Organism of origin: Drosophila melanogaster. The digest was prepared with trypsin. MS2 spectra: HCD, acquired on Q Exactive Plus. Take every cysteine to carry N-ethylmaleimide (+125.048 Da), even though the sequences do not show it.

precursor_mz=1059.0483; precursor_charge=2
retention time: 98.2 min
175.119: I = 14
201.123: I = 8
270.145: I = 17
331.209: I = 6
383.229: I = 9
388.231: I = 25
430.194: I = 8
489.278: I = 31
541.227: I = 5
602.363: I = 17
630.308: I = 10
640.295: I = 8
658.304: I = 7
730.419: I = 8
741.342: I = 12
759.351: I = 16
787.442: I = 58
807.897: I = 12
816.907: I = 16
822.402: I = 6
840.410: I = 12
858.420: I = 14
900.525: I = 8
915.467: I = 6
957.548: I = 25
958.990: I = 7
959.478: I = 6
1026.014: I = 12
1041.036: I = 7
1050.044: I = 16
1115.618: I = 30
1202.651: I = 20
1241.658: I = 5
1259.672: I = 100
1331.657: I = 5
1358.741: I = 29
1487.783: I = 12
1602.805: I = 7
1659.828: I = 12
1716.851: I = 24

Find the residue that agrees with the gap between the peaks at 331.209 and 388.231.
Subtraction gives 57.022, which matches the residue mass of glycine (G) (57.021).

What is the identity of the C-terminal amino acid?
Arginine, written R.

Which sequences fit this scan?
VTSLGGDEVGSGTGIGQITGGVR - 99%

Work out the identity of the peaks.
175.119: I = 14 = y1
201.123: I = 8 = b2
270.145: I = 17 = b3-H2O
331.209: I = 6 = y3
383.229: I = 9 = b4-H2O
388.231: I = 25 = y4
430.194: I = 8 = unassigned
489.278: I = 31 = y5
541.227: I = 5 = unassigned
602.363: I = 17 = y6
630.308: I = 10 = b7
640.295: I = 8 = unassigned
658.304: I = 7 = unassigned
730.419: I = 8 = y7
741.342: I = 12 = b8-H2O
759.351: I = 16 = b8
787.442: I = 58 = y8
807.897: I = 12 = unassigned
816.907: I = 16 = unassigned
822.402: I = 6 = unassigned
840.410: I = 12 = b9-H2O
858.420: I = 14 = b9
900.525: I = 8 = y9
915.467: I = 6 = y20++
957.548: I = 25 = y10
958.990: I = 7 = y21++
959.478: I = 6 = unassigned
1026.014: I = 12 = unassigned
1041.036: I = 7 = unassigned
1050.044: I = 16 = p-H2O++
1115.618: I = 30 = y12
1202.651: I = 20 = y13
1241.658: I = 5 = y14-H2O
1259.672: I = 100 = y14
1331.657: I = 5 = unassigned
1358.741: I = 29 = y15
1487.783: I = 12 = y16
1602.805: I = 7 = y17
1659.828: I = 12 = y18
1716.851: I = 24 = y19

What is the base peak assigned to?
That's y14 at m/z 1259.672, in other words the last 14 residues (GSGTGIGQITGGVR), charge 1+.